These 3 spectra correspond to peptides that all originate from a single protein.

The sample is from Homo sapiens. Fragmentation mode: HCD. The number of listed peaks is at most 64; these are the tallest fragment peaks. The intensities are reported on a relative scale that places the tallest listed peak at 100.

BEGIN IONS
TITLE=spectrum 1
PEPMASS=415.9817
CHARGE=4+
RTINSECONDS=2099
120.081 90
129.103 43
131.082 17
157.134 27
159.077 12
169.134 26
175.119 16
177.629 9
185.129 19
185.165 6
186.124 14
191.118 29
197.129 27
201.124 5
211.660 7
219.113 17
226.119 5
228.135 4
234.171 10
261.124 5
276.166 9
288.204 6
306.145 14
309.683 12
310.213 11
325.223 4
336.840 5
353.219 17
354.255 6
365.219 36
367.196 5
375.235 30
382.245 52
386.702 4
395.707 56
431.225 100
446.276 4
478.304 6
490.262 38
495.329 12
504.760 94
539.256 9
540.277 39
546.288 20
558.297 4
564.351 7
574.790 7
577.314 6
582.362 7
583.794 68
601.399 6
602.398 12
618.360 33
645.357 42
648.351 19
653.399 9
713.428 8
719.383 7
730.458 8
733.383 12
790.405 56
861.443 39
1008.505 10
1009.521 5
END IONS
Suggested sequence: GKPVISAFAGDKDVTR
Confidence in the match: 99%
Next best: none close
Matched peaks: 175.119: y1 +R, 276.166: y2 +T, 375.235: y3 +V, 490.262: y4 +D, 618.360: y5 +K, 309.683: y5++, 733.383: y6 +D, 367.196: y6++, 790.405: y7 +G, 395.707: y7++, 861.443: y8 +A, 431.225: y8++, 1008.505: y9 +F, 504.760: y9++, 336.840: y9+++, 540.277: y10++ +A, 583.794: y11++ +S, 186.124: b2 +GK, 382.245: b4 +PV, 495.329: b5 +I, 582.362: b6 +S, 653.399: b7 +A, 386.702: y7-H2O++, 574.790: y11-H2O++, 365.219: b4-NH3, 478.304: b5-NH3, 564.351: b6-H2O, 131.082: internal-SA-CO, 159.077: internal-SA, 169.134: internal-PV-CO, 191.118: internal-AF-CO, 197.129: internal-PV, 201.124: internal-IS, 219.113: internal-AF, 306.145: internal-SAF, 310.213: internal-PVI, 325.223: internal-KPV, 120.081: Imm-F

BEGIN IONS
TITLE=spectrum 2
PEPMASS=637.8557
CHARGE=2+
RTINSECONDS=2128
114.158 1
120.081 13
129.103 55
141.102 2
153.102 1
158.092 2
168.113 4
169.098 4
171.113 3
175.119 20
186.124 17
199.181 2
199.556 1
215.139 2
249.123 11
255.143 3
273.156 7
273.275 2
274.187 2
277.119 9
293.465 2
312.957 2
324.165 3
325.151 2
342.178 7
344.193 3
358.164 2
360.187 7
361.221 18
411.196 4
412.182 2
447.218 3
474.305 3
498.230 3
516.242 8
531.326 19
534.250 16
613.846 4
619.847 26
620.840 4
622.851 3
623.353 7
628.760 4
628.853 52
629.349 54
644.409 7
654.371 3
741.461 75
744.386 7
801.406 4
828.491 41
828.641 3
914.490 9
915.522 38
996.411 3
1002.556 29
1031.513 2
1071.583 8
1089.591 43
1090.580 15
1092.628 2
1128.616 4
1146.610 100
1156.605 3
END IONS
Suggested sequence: KGSSSSPLGISVR
Confidence in the match: 99%
Next best: none close
Matched peaks: 175.119: y1 +R, 274.187: y2 +V, 361.221: y3 +S, 474.305: y4 +I, 531.326: y5 +G, 644.409: y6 +L, 741.461: y7 +P, 828.491: y8 +S, 915.522: y9 +S, 1002.556: y10 +S, 1089.591: y11 +S, 1146.610: y12 +G, 186.124: b2 +KG, 273.156: b3 +S, 360.187: b4 +S, 447.218: b5 +S, 534.250: b6 +S, 744.386: b8 +PL, 801.406: b9 +G, 914.490: b10 +I, 158.092: y1-NH3, 344.193: y3-NH3, 1071.583: y11-H2O, 168.113: b2-H2O, 169.098: b2-NH3, 255.143: b3-H2O, 342.178: b4-H2O, 516.242: b6-H2O, 628.853: p-H2O++, 629.349: p-NH3++, 171.113: internal-LG

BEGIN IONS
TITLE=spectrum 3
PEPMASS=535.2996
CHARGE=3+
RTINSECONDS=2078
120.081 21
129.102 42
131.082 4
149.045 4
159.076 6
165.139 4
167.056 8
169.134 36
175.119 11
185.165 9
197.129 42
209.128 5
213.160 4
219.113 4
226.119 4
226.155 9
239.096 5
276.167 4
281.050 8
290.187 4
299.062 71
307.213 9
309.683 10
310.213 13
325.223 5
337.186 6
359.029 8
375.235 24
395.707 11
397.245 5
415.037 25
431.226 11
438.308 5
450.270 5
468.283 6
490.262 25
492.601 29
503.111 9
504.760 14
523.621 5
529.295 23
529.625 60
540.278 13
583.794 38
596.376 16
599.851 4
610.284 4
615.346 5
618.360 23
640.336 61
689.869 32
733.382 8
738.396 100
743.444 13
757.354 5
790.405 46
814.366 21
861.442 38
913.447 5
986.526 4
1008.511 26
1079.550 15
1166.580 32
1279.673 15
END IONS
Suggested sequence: KPVISAFAGDKDVTR
Confidence in the match: 99%
Next best: none close
Matched peaks: 175.119: y1 +R, 276.167: y2 +T, 375.235: y3 +V, 490.262: y4 +D, 618.360: y5 +K, 309.683: y5++, 733.382: y6 +D, 790.405: y7 +G, 395.707: y7++, 861.442: y8 +A, 431.226: y8++, 1008.511: y9 +F, 504.760: y9++, 1079.550: y10 +A, 540.278: y10++, 1166.580: y11 +S, 583.794: y11++, 1279.673: y12 +I, 640.336: y12++, 689.869: y13++ +V, 738.396: y14++ +P, 492.601: y14+++, 226.155: b2 +KP, 325.223: b3 +V, 438.308: b4 +I, 596.376: b6 +SA, 743.444: b7 +F, 986.526: b10 +AGD, 209.128: b2-NH3, 307.213: b3-H2O, 529.295: p-H2O+++, 529.625: p-NH3+++, 131.082: internal-SA-CO, 159.076: internal-SA, 169.134: internal-PV-CO, 185.165: internal-VI-CO, 197.129: internal-PV, 213.160: internal-VI, 219.113: internal-AF, 310.213: internal-PVI, 397.245: internal-PVIS, 468.283: internal-PVISA, 615.346: internal-PVISAF, 120.081: Imm-F

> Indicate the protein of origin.
Cerebellin-4 (CBLN4, Q9NTU7).

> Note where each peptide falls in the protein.
KGSSSSPLGISVR (53-65), GKPVISAFAGDKDVTR (143-158), KPVISAFAGDKDVTR (144-158).

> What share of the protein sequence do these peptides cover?
Covered residues: 29/201 (14%).